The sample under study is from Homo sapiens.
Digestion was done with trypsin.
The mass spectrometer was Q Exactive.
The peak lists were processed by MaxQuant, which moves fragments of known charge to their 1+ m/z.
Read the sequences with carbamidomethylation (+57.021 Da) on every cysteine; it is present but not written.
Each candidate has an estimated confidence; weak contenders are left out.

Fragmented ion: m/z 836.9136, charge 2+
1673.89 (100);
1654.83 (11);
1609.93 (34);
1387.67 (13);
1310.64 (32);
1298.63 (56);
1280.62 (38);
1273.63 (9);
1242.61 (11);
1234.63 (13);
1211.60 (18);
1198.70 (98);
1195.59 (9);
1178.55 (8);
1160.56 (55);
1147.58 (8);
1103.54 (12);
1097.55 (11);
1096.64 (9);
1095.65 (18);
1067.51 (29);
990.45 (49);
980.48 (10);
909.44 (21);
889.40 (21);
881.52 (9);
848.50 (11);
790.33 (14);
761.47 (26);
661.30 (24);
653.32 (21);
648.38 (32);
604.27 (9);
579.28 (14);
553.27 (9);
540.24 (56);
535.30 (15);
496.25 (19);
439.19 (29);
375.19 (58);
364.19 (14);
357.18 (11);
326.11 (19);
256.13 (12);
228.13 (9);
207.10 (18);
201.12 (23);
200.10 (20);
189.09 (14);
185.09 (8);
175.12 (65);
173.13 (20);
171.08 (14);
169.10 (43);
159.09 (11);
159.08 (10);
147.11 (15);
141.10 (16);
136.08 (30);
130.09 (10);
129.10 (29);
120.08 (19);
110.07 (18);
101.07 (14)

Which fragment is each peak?
207.10 = y2+ +ST, 375.19 = y4+ +PA, 200.10 = b2+ +AQ, 535.30 = b5+ +VVH, 648.38 = b6+ +L, 761.47 = b7+ +L, 848.50 = b8+ +S, 1211.60 = b11+ +TM(ox)D, 1298.63 = b12+ +S, 189.09 = y2-H2O+, 357.18 = y4-H2O+, 1234.63 = b12-CH4SO+, 1280.62 = b12-H2O+, 256.13 = internal-SPA, 101.07 = Q immonium, 110.07 = H immonium

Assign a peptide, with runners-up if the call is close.
AQVVHLLSTM(ox)DSPAST, high

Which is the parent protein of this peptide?
Acetyl-CoA carboxylase 2 (ACACB, O00763), residues 2443 to 2458.

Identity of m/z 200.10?
m/z 200.10 is assigned as b2+, that is, the first 2 residues (AQ), charge 1+.

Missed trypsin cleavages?
None present.

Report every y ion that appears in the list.
y2 and y4.